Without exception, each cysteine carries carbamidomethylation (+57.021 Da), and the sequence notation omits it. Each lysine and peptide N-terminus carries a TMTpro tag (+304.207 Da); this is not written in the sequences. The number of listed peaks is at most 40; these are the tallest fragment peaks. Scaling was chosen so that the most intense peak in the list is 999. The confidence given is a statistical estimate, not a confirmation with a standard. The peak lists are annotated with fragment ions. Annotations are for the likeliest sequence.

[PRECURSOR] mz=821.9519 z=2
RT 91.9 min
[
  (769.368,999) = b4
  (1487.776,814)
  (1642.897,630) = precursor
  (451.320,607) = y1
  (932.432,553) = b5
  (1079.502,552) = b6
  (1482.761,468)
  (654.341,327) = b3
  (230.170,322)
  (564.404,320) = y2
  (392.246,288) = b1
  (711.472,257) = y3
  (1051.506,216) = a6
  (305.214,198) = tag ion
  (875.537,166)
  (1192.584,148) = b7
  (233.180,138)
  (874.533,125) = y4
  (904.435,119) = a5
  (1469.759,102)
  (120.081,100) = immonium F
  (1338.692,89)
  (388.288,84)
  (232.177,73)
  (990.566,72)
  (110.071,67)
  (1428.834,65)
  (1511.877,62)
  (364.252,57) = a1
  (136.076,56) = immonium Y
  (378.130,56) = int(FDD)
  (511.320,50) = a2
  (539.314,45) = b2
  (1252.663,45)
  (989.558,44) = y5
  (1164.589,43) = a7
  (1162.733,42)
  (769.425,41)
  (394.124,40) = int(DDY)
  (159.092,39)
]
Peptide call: SFDDYFLK [firm]
Calculated monoisotopic mass: 1641.8900 Da
Mass error: -0.4 ppm
Bonds covered: 7 of 7
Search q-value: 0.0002
Protein's organism: Rattus norvegicus
Observed mass: 1641.889 Da
Order not fixed by the main ion series: none

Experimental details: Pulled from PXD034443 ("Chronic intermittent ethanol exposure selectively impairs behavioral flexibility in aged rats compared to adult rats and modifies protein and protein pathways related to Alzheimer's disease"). Source organism: Rattus norvegicus. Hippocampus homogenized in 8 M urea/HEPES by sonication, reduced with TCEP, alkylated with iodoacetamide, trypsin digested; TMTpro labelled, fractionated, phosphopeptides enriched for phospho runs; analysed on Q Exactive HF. Sample details: material: hippocampus; time: young adult (8 weeks old at start); tmt mix: ethanol gavage and water gavage rats; fraction: 7. The proteins underwent trypsin digestion. These spectra were measured on Q Exactive HF.